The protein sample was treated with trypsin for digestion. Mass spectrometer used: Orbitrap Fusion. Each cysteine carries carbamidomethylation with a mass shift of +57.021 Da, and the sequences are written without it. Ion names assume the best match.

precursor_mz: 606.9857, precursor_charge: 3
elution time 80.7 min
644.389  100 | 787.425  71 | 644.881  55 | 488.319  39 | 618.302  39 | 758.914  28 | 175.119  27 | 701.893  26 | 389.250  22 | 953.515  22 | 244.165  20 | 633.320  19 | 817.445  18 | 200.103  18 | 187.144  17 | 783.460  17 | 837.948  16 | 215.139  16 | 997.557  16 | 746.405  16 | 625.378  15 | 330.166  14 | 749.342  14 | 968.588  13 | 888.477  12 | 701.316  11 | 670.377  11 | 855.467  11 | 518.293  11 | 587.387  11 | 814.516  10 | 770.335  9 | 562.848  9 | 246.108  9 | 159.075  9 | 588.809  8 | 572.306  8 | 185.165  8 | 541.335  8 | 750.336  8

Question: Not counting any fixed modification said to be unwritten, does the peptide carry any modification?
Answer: None to report.

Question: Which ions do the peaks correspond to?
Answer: y1 175.12; y3 389.25; y4 488.32; y5 587.39; y8 814.52; y10 968.59; y11^2 562.85; y13^2 701.89; y14^2 758.91; y15^2 787.43; y16^2 837.95; b3 246.11; internal GT 159.08; internal TL-CO 187.14; internal TL 215.14

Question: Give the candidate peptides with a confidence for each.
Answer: SGTGNDYRGPGLGVVTLR - firm

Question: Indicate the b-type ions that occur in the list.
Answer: b3.